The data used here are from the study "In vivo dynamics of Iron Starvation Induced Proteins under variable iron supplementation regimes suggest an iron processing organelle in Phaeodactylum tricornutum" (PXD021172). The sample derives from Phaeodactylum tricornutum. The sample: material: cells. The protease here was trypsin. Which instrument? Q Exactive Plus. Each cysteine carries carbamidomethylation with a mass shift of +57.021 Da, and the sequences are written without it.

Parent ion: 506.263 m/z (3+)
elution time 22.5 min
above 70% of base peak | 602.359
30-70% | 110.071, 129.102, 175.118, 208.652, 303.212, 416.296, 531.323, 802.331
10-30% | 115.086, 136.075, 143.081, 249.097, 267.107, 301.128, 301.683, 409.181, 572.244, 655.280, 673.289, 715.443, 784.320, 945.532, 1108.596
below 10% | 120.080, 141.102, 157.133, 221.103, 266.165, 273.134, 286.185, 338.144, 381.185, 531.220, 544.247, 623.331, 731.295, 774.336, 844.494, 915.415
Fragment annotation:
y1 175.12
y2 303.21
y3 416.30
y3++ 208.65
y4 531.32
y4++ 266.17
y5 602.36
y5++ 301.68
y6 715.44
y8 945.53
y9 1108.60
y10++ 623.33
b2 143.08
b4 409.18
b5 572.24
b6 673.29
b7 802.33
b8 915.42
y2-NH3 286.19
b6-H2O 655.28
b7-H2O 784.32
a2 115.09
a4 381.19
a5 544.25
a7 774.34
int EH-H2O 249.10
int EH 267.11
int HY-CO 273.13
int HY 301.13
int AEH 338.14
int EHYT 531.22
imm H 110.07
imm Y 136.08
Rank 1: AAEHYTEIADIKR
Conf.: 0.99
Molecular formula: C66H105N19O22
Monoisotopic mass: 1515.7682 Da
Cleavages seen: 11 of 12
Neutral mass: 1515.767 Da
Stretches of unproven order: none